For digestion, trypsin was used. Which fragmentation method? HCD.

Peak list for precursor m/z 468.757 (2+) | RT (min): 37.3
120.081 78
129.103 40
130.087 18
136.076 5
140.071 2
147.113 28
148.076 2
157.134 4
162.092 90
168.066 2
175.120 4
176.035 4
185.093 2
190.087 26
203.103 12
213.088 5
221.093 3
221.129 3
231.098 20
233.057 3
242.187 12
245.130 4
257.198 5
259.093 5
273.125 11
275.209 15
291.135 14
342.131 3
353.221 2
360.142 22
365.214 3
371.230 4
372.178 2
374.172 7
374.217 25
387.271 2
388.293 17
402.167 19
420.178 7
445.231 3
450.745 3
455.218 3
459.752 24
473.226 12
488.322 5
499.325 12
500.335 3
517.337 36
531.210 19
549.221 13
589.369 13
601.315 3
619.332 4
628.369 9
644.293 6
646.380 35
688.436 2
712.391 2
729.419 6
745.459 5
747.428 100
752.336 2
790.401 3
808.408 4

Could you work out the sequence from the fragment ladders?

From precursor m/z 468.757 and charge 2+, the neutral mass comes to 935.499 Da.

y ladder from the C-terminus, baseline water + proton = 19.018:
y1 147.113: +128.095 = K
y2 275.209: +128.096 = K
y3 388.293: +113.084 = L/I
y4 517.337: +129.044 = E
y5 646.380: +129.043 = E
y6 747.428: +101.048 = T
Subtracting the last y ion from MH+: 189.08 = F with the terminal +42.01

The b series is read from the N-terminus and starts from a proton (1.007):
b1 190.087: +189.080 = F with the terminal +42.01
b2 291.135: +101.048 = T
b3 420.178: +129.043 = E
b4 549.221: +129.043 = E
b6 790.401: +241.180 = a mass that would fit K + L/I
Taking water and the last b ion from MH+ leaves 128.10 = K

The peptide assignment is (ac)-FTEELKK, for which the calculated mass is 935.496 Da. Note that the steps do not separate L from I.

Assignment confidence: 99%
Interpreted peaks: 120.081 [imm. F], 129.103 [y1-H2O], 130.087 [y1-NH3], 147.113 [y1], 162.092 [a1], 190.087 [b1], 203.103 [int. TE-CO], 213.088 [int. TE-H2O], 231.098 [int. TE], 242.187 [int. LK], 257.198 [y2-H2O], 259.093 [int. EE], 273.125 [b2-H2O], 275.209 [y2], 291.135 [b2], 342.131 [int. TEE-H2O], 353.221 [int. ELK-H2O], 360.142 [int. TEE], 365.214 [y6-H2O^2], 371.230 [int. ELK], 372.178 [int. EEL], 374.217 [y6^2], 388.293 [y3], 402.167 [b3-H2O], 420.178 [b3], 459.752 [precursor-H2O^2], 473.226 [int. TEEL], 499.325 [y4-H2O], 517.337 [y4], 531.210 [b4-H2O], 549.221 [b4], 628.369 [y5-H2O], 644.293 [b5-H2O], 646.380 [y5], 729.419 [y6-H2O], 747.428 [y6], 790.401 [b6]